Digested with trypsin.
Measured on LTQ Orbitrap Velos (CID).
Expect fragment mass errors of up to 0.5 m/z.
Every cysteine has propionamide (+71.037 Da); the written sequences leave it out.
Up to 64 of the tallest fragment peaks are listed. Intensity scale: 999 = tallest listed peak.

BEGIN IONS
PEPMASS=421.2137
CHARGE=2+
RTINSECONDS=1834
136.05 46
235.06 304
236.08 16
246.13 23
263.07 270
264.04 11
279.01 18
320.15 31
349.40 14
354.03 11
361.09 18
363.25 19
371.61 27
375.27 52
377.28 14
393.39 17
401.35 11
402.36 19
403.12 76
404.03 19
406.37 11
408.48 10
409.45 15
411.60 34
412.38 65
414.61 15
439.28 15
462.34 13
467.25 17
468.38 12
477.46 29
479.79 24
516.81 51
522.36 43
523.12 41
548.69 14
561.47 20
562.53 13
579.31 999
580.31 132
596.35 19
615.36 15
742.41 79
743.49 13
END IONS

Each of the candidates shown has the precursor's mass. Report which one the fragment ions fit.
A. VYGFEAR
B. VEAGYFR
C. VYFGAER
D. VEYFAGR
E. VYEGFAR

Choice A (VYGFEAR). Matched b and y ions: 10 for A, 2 for B, 6 for C, 2 for D and 7 for E.

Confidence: high, 99%
Matched peaks:
- Imm-Y, 136.05
- a2, 235.06
- b2, 263.07
- b3, 320.15
- y3, 375.27
- prec-H2O(2+), 412.38
- y4, 522.36
- y5, 579.31
- y5 isotope, 580.31
- y6, 742.41
- y6 isotope, 743.49